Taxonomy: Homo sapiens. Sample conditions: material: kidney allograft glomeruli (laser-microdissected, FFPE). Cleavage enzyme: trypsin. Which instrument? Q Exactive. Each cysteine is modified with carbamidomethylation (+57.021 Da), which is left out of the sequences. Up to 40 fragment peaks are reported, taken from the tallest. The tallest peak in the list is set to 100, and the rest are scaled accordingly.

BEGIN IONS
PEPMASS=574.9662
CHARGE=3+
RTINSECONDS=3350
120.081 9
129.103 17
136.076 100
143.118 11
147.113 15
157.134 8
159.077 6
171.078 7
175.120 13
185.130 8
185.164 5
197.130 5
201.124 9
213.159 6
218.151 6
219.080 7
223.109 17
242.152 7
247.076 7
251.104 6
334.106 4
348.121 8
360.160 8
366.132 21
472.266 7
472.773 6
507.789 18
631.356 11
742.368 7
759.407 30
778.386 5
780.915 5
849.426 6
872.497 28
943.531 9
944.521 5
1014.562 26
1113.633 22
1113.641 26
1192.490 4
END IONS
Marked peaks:
mz,ion
175.120,y1
631.356,y5
759.407,y6
872.497,y7
943.531,y8
472.266,y8^2
1014.562,y9
507.789,y9^2
1113.641,y10
251.104,b2
366.132,b3
348.121,b3-18
223.109,a2
157.134,internal AI-28
185.130,internal AI
185.164,internal IV-28
213.159,internal IV
219.080,internal DM-28
242.152,internal IQ
247.076,internal DM
334.106,internal SDM
360.160,internal DMI
136.076,imm. Y
Top candidate: YSDMIVAAIQAEK[Methyl]NR, moderate or YSDMIVAAIQAE[Methyl]KNR, very weak
The fragments leave the site open.
Source protein: Histone H1.0 (H1-0, P07305) | Protein positions: 28-42 | Taxon: Homo sapiens